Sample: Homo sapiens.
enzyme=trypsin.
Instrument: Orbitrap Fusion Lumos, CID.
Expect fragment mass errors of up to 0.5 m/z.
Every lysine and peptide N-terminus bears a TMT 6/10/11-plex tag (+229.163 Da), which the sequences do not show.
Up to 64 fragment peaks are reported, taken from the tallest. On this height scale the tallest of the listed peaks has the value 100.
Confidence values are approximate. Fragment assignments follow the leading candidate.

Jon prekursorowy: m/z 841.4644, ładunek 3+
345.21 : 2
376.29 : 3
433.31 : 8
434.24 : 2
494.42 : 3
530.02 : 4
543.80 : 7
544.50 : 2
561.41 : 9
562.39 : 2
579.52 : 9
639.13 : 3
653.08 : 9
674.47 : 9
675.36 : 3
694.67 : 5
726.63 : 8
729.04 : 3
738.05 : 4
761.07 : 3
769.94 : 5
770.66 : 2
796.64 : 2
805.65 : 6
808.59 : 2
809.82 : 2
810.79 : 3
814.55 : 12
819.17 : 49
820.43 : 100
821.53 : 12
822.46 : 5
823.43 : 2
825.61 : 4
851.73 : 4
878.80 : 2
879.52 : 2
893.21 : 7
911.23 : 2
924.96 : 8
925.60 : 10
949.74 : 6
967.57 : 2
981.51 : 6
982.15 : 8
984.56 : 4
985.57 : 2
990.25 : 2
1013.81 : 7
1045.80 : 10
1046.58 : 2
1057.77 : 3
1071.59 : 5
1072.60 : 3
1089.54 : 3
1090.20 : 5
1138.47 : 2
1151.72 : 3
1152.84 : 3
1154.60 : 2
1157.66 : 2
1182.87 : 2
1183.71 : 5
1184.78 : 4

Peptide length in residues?
A total of 16 residues.

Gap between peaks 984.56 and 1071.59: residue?
The peaks are 87.03 apart, matching serine (S) with residue mass 87.03.

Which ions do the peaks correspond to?
376.29  y1
433.31  y2
561.41  y3
674.47  y4
821.53  y5
984.56  y6
1071.59  y7
825.61  y12^2
345.21  b1
543.80  b6^2
1157.66  b7
579.52  b7^2
653.08  b8^2
769.94  b10^2
924.96  b12^2
981.51  b13^2
1045.80  b14^2
434.24  y2 13C
562.39  y3 13C
675.36  y4 13C
822.46  y5 13C
985.57  y6 13C
1072.60  y7 13C

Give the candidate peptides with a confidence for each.
1) DGKNNVAFM(ox)SYFLQGK	secure